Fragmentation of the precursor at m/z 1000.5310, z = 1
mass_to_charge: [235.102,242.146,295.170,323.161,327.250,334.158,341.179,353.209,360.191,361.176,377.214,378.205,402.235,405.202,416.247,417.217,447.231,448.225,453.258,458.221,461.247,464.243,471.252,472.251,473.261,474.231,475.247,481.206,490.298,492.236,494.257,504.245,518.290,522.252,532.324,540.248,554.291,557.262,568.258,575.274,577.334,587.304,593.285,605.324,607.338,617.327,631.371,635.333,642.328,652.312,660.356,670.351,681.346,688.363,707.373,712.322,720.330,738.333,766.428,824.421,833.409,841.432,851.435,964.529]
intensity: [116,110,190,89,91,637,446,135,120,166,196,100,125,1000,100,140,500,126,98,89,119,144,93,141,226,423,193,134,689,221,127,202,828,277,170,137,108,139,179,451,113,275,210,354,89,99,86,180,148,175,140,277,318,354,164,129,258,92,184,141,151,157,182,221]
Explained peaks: {"b2": 235.102, "y2": 295.170, "a4": 377.214, "b4": 405.202, "a5": 490.298, "b5": 518.290, "a6": 577.334, "b6-H2O": 587.304, "b6": 605.324, "y6-H2O": 635.333, "b7-H2O": 688.363, "y7": 766.428, "b8-H2O": 851.435}
Proposed peptides: {"AYLGLSTYL": 0.99}
Modifications: none; Formula: C48H73N9O14; Calculated monoisotopic mass: 999.5277 Da; Explained intensity: 33%; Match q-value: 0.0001; Taxon: Homo sapiens; Observed mass: 999.524 Da; Order not fixed by the main ion series: A1-Y2, L3-G4, Y8-L9

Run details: The sample originates from Homo sapiens. Sample conditions: material: pleural effusion cells; clinical group: epithelioid malignant pleural mesothelioma; extract: HLA class I peptides (W6/32 immunoprecipitation). No protease was added before measurement. The instrument was Bruker Daltonics timsTOF series.